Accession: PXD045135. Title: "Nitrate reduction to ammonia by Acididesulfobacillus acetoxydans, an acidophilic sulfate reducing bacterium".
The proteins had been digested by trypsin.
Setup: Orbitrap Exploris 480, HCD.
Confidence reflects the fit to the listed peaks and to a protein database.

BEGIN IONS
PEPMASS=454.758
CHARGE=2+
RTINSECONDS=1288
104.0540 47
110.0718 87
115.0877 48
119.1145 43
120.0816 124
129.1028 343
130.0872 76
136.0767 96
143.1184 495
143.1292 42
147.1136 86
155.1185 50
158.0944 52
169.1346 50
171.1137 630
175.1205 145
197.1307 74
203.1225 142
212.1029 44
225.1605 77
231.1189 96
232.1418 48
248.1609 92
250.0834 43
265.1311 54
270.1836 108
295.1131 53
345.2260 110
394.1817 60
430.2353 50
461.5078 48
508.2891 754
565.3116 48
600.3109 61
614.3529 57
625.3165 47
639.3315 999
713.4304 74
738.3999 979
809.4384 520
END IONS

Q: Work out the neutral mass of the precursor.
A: Neutral mass = 2 × (m/z − 1.00728) = 907.501 Da.

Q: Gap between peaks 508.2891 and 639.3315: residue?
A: Difference 131.0424, in line with methionine (M) (residue mass 131.0405).

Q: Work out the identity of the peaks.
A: [(175.1205, "y1 +R"), (232.1418, "y2 +G"), (345.2260, "y3 +L"), (508.2891, "y4 +Y"), (639.3315, "y5 +M"), (738.3999, "y6 +V"), (809.4384, "y7 +A"), (171.1137, "b2 +VA"), (270.1836, "b3 +V"), (158.0944, "y1-NH3"), (143.1184, "a2"), (203.1225, "internal VM-CO"), (231.1189, "internal VM"), (295.1131, "internal MY"), (394.1817, "internal VMY"), (104.0540, "imm. M"), (136.0767, "imm. Y")]

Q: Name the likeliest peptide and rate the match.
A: VAVMYLGR (confident, 99%)

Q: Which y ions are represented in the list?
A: y1, y2, y3, y4, y5, y6 and y7.

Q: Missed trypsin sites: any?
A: Missed cleavages: none.

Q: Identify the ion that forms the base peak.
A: The ion y5 gives the peak at m/z 639.3315; it corresponds to the last 5 residues (MYLGR), charge 1+.

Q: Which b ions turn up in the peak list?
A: b2 and b3.